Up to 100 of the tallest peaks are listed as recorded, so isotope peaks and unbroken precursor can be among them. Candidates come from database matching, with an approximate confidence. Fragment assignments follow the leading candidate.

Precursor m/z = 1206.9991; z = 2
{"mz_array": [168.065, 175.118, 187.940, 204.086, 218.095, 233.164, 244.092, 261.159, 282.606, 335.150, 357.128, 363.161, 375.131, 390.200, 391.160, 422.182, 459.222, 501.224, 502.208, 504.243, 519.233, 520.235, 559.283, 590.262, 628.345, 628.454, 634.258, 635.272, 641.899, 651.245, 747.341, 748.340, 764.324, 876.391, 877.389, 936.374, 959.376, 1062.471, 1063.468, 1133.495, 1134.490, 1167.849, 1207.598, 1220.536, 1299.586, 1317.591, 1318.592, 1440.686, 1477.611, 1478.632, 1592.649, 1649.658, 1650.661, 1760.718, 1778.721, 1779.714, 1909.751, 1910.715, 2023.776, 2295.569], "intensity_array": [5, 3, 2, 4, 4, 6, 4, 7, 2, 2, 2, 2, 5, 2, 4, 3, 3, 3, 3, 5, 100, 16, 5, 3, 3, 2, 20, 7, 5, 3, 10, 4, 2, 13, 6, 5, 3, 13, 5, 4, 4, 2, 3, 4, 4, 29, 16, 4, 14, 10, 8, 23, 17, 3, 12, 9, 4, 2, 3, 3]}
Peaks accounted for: y1 = 175.118 | a2 = 233.164 | int(EN) = 244.092 | b2 = 261.159 | y2 = 335.150 | int(ENM) = 375.131 | b3 = 390.200 | int(FEN) = 391.160 | y3 = 422.182 | y4-H2O = 501.224 | y4-NH3 = 502.208 | b4 = 504.243 | y4 = 519.233 | y4 iso1 = 520.235 | y5 = 634.258 | b5 = 635.272 | y6 = 747.341 | y6 iso1 = 748.340 | b6 = 764.324 | y7 = 876.391 | y7 iso1 = 877.389 | b8 = 936.374 | y8 = 1062.471 | y8 iso1 = 1063.468 | y9 = 1133.495 | y9 iso1 = 1134.490 | y10 = 1220.536 | y11-H2O = 1299.586 | y11 = 1317.591 | y11 iso1 = 1318.592 | y12 = 1477.611 | y13 = 1592.649 | y14 = 1649.658 | y14 iso1 = 1650.661 | y15-H2O = 1760.718 | y15 = 1778.721 | y15 iso1 = 1779.714 | y16 = 1909.751 | y17 = 2023.776
Candidates: {"LFENMEGDC(cam)PSAWEIDPSC(cam)R": "secure, 99%"}
Modified residues: carbamidomethylation on C9 and carbamidomethylation on C19 | Formula: C101H149N27O36S3 | Calculated monoisotopic mass: 2411.9821 Da | Precursor mass error: +0.7 ppm | Matched intensity: 84% | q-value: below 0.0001 | Stretches of unproven order: L1-F2

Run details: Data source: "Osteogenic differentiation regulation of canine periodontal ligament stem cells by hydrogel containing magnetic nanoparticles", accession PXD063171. Derived from Canis lupus lupus. The study tests whether an injectable silk fibroin hydrogel containing magnetic nanohydroxyapatite and/or osteogenic growth peptide promotes osteogenic differentiation of canine periodontal ligament stem cells. Proteomics of cells cultured with the different hydrogel formulations was used to identify the signalling pathways involved. The sample: material: periodontal ligament stem cells. The protein sample was treated with trypsin for digestion. Acquired on Q Exactive.